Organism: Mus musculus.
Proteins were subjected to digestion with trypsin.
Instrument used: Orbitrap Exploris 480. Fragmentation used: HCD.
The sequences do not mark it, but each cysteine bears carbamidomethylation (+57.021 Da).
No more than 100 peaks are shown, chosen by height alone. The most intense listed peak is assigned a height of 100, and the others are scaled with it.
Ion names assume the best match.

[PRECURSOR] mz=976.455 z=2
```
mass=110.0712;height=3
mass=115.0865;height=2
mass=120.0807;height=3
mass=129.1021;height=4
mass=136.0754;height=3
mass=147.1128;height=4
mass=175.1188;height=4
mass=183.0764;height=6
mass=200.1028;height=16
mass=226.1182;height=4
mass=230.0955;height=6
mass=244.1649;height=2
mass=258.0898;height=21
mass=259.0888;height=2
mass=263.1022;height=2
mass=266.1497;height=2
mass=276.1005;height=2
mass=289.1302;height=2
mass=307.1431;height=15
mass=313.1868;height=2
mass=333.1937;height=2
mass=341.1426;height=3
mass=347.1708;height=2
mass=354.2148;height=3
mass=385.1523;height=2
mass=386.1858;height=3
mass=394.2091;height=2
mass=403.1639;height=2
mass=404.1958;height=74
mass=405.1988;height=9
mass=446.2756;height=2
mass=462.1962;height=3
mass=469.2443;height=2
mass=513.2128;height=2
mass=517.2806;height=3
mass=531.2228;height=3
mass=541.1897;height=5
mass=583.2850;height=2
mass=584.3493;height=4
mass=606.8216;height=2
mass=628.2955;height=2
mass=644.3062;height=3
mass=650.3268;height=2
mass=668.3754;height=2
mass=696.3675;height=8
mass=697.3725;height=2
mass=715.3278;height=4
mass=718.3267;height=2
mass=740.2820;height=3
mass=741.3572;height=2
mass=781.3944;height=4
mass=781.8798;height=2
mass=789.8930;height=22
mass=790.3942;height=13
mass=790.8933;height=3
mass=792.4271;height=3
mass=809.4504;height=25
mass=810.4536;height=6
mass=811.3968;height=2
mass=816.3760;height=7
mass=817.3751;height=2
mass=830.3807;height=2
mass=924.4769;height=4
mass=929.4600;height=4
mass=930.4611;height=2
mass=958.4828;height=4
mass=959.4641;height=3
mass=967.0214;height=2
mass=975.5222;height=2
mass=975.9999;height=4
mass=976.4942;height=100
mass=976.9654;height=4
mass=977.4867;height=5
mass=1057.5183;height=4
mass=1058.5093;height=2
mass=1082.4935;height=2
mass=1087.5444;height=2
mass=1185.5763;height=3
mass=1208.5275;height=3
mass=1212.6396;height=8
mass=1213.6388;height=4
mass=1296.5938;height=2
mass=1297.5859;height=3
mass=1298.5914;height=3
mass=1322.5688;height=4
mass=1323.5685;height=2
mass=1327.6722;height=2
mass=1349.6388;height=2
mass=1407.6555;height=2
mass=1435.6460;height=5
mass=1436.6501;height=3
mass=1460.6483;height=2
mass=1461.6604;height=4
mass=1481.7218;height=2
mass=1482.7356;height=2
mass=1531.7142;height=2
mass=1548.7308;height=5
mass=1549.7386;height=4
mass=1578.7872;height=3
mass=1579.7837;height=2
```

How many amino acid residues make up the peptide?
16 residues.

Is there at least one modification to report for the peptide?
No, none to report.

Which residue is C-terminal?
Lysine, K.

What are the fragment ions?
147.11 [y1 +K], 307.14 [y2 +C], 404.20 [y3 +P], 517.28 [y4 +I], 1212.64 [y10], 606.82 [y10++], 1327.67 [y11 +D], 200.10 [b2 +AQ], 347.17 [b3 +F], 462.20 [b4 +D], 740.28 [b6 +YD], 1208.53 [b10], 1322.57 [b11 +N], 1435.65 [b12 +L], 718.33 [b12++], 1548.73 [b13 +I], 129.10 [y1-H2O], 289.13 [y2-H2O], 386.19 [y3-H2O], 183.08 [b2-NH3], 1531.71 [b13-NH3], 1407.66 [a12], 341.14 [int(DPQ)], 354.21 [int(PQK)], 541.19 [int(FDYD)], 583.29 [int(PQKDN)], 696.37 [int(PQKDNL)], 120.08 [imm F], 136.08 [imm Y], 405.20 [y3 13C], 697.37 [int(PQKDNL) 13C], 1213.64 [y10 13C], 1323.57 [b11 13C], 1436.65 [b12 13C], 1549.74 [b13 13C]

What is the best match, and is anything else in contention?
AQFDYDPQKDNLIPCK
Match probability: 0.90

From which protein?
55 kDa erythrocyte membrane protein (Mpp1, P70290), residues 165 to 180.

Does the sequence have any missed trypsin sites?
1 in total, after K9.

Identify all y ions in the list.
y1, y2, y3, y4, y10 and y11.